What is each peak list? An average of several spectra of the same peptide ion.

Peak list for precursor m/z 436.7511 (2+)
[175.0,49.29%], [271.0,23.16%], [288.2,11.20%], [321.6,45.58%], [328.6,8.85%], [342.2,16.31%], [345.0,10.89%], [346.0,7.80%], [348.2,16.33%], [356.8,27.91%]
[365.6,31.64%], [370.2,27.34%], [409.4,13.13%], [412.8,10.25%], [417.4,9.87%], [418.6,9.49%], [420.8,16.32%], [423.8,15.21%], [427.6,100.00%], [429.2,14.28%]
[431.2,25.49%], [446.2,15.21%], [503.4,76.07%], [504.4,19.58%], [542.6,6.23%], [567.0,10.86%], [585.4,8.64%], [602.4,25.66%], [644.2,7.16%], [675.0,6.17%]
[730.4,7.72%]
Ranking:
1) AAQVGTGIR [very high, 99%]
PTMs: none | Molecular formula: C36H65N13O12
Ion assignments: 175.0 y(1)+, 288.2 y(2)+, 345.0 y(3)+, 446.2 y(4)+, 503.4 y(5)+, 602.4 y(6)+, 730.4 y(7)+, 365.6 y(7)++, 271.0 b(3)+, 370.2 b(4)+, 429.2 y(4)-NH3+, 585.4 b(7)+ or y(6)-NH3+, 427.6 p-H2O++, 504.4 y(5)+ 13C

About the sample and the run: The sample was taken from Danio rerio. Fragmentation type: CID. Fragment m/z values are accurate only to about 0.5.